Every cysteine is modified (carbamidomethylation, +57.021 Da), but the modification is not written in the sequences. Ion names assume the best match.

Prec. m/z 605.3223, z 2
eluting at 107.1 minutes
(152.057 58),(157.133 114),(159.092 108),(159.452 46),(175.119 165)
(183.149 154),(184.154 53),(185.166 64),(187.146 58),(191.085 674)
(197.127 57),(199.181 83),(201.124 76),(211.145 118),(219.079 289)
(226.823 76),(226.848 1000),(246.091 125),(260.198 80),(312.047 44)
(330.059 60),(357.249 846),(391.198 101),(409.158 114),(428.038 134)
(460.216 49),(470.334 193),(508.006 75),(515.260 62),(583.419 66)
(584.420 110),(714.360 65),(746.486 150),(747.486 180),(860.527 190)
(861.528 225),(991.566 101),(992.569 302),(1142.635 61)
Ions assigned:
357.249 y3
191.085 a2
219.079 b2
470.334 y4
860.527 y7
746.486 y6
409.158 MNY internal
991.566 y8
391.198 NYL internal
260.198 y2
583.419 y5
Top candidate: SMMNYLLPLK - 0.99
Chemical formula: C55H92N12O14S2; Precursor mass error: +0.3 ppm; Matched intensity: 43%; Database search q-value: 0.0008; Protein match: Phosphoenolpyruvate carboxykinase (ATP) (pckA, Q8X733); Location: 217-226

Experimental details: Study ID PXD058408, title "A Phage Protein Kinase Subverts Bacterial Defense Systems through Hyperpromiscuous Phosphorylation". In terms of species, the sample is from Escherichia coli. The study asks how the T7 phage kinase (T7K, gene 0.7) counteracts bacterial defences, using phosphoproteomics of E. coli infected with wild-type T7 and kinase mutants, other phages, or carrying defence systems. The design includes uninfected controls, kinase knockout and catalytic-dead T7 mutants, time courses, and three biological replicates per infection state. Conditions of this sample: material: cells. Enzymatic digestion was performed using trypsin. The peptide ions were fragmented by HCD.